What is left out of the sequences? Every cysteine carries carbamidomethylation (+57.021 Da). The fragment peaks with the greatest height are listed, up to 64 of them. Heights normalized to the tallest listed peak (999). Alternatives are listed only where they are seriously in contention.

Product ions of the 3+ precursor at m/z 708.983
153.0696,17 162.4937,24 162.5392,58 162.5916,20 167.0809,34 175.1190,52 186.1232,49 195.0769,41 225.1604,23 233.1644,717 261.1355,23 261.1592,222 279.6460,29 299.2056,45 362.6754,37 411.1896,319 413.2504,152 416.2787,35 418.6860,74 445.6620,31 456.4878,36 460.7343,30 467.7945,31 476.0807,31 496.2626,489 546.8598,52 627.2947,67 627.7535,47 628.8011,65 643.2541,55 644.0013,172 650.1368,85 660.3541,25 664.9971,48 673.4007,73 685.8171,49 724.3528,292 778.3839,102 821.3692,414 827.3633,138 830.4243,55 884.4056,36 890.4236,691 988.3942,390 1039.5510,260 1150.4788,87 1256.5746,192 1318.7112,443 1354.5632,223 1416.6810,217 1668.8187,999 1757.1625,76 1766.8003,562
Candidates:
* FILGKNPS(+79.97)EAPS(+79.97)PMPSHR (confidence 0.90)
Modifications: phosphorylation on S8 and phosphorylation on S12
Theoretical neutral mass: 2123.9265 Da
Share of listed intensity explained: 52%
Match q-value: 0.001
Neutral mass: 2123.927 Da
Stretches of unproven order: F1-I2, L3-N6, P7-A10, P11-S12, P15-H17
Ion assignments:
175.1190  y1
186.1232  int(GK)
233.1644  a2
261.1592  b2
299.2056  int(LGK)
362.6754  y6^2
413.2504  b4-H2O
496.2626  y4
627.2947  y5
673.4007  b6
724.3528  y6
827.3633  y15-H3PO4^2
890.4236  y8-H3PO4
988.3942  y8
1039.5510  b10-H3PO4
1354.5632  y12-H3PO4
1766.8003  y16-H3PO4

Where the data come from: The specimen is from Carassius carassius. The sample: material: brain; extract: phosphopeptides (TiO2 enrichment). Digested with trypsin. For these measurements the instrument was Q Exactive.